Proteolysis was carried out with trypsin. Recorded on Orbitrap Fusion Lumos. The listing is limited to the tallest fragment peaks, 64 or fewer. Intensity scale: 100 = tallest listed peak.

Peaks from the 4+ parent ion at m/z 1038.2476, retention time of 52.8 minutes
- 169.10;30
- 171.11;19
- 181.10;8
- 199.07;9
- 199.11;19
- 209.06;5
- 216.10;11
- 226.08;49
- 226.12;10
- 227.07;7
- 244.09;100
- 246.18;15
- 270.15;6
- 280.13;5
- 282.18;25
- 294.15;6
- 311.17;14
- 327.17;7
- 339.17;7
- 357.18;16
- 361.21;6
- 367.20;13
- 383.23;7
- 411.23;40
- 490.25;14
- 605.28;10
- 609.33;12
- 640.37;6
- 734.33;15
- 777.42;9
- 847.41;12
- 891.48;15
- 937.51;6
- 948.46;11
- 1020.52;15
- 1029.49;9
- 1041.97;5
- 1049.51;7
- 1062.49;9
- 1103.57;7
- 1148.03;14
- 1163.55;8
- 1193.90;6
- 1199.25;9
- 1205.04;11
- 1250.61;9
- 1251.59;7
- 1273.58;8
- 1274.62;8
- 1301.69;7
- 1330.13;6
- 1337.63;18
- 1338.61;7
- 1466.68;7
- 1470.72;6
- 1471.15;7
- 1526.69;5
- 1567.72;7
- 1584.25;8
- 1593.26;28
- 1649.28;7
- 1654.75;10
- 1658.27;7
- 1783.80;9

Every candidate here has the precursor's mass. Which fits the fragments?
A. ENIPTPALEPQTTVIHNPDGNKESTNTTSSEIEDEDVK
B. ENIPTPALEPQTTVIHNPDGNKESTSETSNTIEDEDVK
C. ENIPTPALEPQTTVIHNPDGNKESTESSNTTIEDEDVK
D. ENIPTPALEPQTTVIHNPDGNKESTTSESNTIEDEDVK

Pick C, ENIPTPALEPQTTVIHNPDGNKESTESSNTTIEDEDVK. Count the b and y ions that match: 19 for A, 20 for B, 23 for C and 20 for D.

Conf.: 0.99
Peak assignments: 169.10 PA internal; 171.11 PT-CO internal; 181.10 PT-H2O internal; 199.11 PT internal; 216.10 a2; 226.08 b2-H2O; 226.12 PQ internal; 227.07 b2-NH3; 244.09 b2; 246.18 y2; 270.15 TPA internal; 282.18 PAL internal; 327.17 PQT internal; 339.17 b3-H2O; 357.18 b3; 361.21 y3; 367.20 PTPA internal; 383.23 TPAL internal; 411.23 PALE internal; 490.25 y4; 605.28 y5; 609.33 PTPALE internal; 640.37 PQTTVI internal; 734.33 y6; 847.41 y7; 948.46 y8; 1041.97 y19++; 1049.51 y9; 1062.49 y29+++; 1148.03 y21++; 1163.55 y10; 1199.25 y33+++; 1205.04 y22++; 1250.61 y11; 1273.58 y23++; 1274.62 b12-NH3; 1330.13 y24++; 1337.63 y12; 1466.68 y13; 1567.72 y14; 1584.25 y29-H2O++; 1593.26 y29++; 1649.28 y30-NH3++; 1654.75 y15; 1783.80 y16